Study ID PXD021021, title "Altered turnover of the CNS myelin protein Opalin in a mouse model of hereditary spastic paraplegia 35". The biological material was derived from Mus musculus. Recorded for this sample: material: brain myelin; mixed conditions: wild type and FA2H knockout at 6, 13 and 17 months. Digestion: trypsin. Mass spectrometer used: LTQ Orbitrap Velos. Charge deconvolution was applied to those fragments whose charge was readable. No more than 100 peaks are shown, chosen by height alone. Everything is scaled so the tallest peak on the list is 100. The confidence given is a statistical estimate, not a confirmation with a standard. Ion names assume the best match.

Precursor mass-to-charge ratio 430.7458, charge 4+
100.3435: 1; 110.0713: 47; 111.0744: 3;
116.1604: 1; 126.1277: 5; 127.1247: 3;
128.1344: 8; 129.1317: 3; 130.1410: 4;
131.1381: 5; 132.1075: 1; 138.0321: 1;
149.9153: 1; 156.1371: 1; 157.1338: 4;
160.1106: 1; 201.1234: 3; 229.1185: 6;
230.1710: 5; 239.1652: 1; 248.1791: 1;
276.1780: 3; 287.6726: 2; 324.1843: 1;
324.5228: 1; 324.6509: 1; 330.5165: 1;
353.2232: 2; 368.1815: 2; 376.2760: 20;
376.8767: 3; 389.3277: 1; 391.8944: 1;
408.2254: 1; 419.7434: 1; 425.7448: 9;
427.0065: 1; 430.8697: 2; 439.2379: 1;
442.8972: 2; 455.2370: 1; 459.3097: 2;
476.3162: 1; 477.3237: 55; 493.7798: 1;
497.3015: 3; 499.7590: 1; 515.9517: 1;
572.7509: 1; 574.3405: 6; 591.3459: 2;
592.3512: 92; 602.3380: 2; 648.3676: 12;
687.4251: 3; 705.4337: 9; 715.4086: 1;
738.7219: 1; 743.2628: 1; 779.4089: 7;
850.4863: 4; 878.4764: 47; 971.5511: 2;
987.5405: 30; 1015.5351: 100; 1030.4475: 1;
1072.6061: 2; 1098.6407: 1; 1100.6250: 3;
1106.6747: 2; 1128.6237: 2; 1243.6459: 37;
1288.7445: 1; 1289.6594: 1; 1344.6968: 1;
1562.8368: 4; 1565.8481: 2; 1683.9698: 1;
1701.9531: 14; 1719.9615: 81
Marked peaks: 1015.5351 -> b6+ | 592.3512 -> y3+ | 1719.9615 -> parent+ | 477.3237 -> y2+ | 110.0713 -> immonium H | 878.4764 -> b5+ | 1243.6459 -> b8+ | 987.5405 -> a6+ | 376.2760 -> y1+ | 648.3676 -> b3+ | 705.4337 -> y4+ | 128.1344 -> reporter ion | 779.4089 -> b4+ | 229.1185 -> ID internal | 574.3405 -> y3-H2O+ | 126.1277 -> reporter ion | 131.1381 -> reporter ion | 230.1710 -> tag ion | 130.1410 -> reporter ion | 850.4863 -> a5+ | 687.4251 -> y4-H2O+ | 111.0744 -> immonium H isotope | 129.1317 -> reporter ion | 376.8767 -> b7+++ | 201.1234 -> ID-CO internal | 1100.6250 -> a7+ | 127.1247 -> reporter ion | 287.6726 -> y3-H2O++ | 353.2232 -> y4++ | 1072.6061 -> y7+ | 459.3097 -> y2-H2O+ | 1128.6237 -> b7+ | 1344.6968 -> b9+ | 239.1652 -> y2++ | 499.7590 -> b6-NH3++
First choice: [+229.1629]-RFDMVHIDTK[+229.1629]
Match confidence: secure, 99%
Chemical formula: C71[13C]8H128N18[15N]2O20S | Calculated monoisotopic mass: 1718.9544 Da | Share of listed intensity explained: 88% | Cleavages seen: 7 of 9 | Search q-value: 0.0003 | Protein's organism: Mus musculus | Precursor neutral mass: 1718.954 Da